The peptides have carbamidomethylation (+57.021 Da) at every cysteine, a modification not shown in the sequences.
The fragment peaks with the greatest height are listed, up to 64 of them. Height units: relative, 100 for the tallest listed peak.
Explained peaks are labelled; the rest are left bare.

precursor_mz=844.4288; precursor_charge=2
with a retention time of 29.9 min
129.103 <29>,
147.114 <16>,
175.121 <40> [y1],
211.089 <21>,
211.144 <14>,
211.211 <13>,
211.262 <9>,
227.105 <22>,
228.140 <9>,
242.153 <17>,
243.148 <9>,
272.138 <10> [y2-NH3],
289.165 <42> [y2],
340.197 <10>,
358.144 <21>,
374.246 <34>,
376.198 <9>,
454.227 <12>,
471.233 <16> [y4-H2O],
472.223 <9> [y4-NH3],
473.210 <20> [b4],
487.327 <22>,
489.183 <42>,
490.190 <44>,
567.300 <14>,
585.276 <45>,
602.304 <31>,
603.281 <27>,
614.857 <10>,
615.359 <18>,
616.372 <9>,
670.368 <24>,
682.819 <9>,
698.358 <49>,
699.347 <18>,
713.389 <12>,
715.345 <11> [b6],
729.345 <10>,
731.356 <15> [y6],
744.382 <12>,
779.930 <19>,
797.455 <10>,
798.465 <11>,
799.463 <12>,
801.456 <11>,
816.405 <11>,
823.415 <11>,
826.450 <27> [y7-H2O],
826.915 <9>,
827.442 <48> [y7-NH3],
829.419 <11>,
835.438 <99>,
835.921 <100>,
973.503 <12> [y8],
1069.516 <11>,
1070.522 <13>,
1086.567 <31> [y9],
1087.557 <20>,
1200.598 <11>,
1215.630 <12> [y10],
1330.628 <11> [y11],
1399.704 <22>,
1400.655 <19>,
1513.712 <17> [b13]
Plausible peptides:
1) SNRDELELELAENR (prob. 0.99)
Molecular formula: C68H114N22O28; Calculated monoisotopic mass: 1686.8173 Da; Precursor error: +15.3 ppm; Matched intensity: 24%; Cleavages seen: 7 of 13; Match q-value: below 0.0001; Source protein: Nuclear mitotic apparatus protein 1 (NUMA1, Q14980); Protein positions: 228-241; Protein's organism: Homo sapiens; Stretches of unproven order: S1-R3, E7-L8, E9-E12

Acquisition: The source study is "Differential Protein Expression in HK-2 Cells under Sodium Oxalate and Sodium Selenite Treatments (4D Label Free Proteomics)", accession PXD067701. Sample from Homo sapiens. Urea lysis, FASP trypsin digestion; nanoLC (EASY nLC 1200, 30 cm C18, 150 min gradient) on Q Exactive HF-X, data-dependent acquisition, HCD top 60. Recorded for this sample: strain: HK-2; material: cells; treatment: sodium oxalate. Peptides were produced with trypsin as the protease. Fragmentation was carried out by HCD.